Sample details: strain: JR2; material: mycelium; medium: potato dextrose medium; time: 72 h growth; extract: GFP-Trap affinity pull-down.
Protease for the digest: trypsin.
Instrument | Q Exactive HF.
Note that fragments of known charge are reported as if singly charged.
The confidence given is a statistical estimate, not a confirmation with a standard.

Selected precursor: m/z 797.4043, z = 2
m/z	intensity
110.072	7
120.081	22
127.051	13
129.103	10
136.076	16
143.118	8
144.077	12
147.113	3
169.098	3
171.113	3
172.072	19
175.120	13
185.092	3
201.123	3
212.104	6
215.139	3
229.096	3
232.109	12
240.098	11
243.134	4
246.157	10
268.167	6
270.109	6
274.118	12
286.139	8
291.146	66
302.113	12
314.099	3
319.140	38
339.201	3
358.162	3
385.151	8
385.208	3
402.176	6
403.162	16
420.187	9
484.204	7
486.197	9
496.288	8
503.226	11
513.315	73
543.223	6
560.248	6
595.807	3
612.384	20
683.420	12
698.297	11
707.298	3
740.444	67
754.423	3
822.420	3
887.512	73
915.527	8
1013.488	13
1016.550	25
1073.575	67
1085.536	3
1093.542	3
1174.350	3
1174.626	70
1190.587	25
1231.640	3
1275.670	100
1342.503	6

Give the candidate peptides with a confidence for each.
[Carbamidomethyl]-NFTTGEFGAVPAVAR (85%)

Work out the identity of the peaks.
m/z 120.081: immonium F
m/z 143.118: AV-CO internal
m/z 144.077: a1
m/z 169.098: PA internal
m/z 171.113: AV internal
m/z 172.072: b1
m/z 175.120: y1
m/z 246.157: y2
m/z 268.167: AVP internal
m/z 291.146: a2
m/z 302.113: b2-NH3
m/z 319.140: b2
m/z 339.201: AVPA internal
m/z 402.176: b3-H2O
m/z 403.162: b3-NH3
m/z 420.187: b3
m/z 496.288: y5-NH3
m/z 503.226: b4-H2O
m/z 513.315: y5
m/z 560.248: b5-H2O
m/z 612.384: y6
m/z 683.420: y7
m/z 707.298: b6
m/z 740.444: y8
m/z 887.512: y9
m/z 1016.550: y10
m/z 1073.575: y11
m/z 1174.626: y12
m/z 1275.670: y13

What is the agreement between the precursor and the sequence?
The error is -0.4 ppm, given a calculated m/z of 797.4046.

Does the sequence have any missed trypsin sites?
None.

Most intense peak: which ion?
The ion at m/z 1275.670 is y13, corresponding to the last 13 residues (TTGEFGAVPAVAR), charge 1+.

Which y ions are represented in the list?
y1, y2, y5, y6, y7, y8, y9, y10, y11, y12 and y13.